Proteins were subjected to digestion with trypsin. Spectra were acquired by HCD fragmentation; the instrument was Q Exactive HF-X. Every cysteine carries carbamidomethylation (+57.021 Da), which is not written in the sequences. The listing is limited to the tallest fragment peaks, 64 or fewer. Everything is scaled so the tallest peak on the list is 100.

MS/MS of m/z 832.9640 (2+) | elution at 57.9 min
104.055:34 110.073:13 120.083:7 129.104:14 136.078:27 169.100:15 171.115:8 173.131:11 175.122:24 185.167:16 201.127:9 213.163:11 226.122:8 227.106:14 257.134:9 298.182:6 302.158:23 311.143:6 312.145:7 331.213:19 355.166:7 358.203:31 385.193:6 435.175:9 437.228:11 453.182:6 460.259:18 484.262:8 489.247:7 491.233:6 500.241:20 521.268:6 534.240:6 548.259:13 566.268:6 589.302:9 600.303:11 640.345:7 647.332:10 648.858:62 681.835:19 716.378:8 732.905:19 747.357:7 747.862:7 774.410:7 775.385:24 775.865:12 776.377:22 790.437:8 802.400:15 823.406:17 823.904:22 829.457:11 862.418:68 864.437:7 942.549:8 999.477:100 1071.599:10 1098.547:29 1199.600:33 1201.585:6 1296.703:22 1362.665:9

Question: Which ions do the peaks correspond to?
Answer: 175.12 -> y1 | 489.25 -> y4 | 716.38 -> y6 | 829.46 -> y7 | 942.55 -> y8 | 1071.60 -> y9 | 1296.70 -> y11 | 648.86 -> y11++ | 732.91 -> y13++ | 201.13 -> b2 | 298.18 -> b3 | 640.35 -> y11-NH3++ | 173.13 -> a2

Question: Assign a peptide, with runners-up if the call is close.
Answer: SLPAPQELLNIANER, probability 0.99

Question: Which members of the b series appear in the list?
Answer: b2 and b3.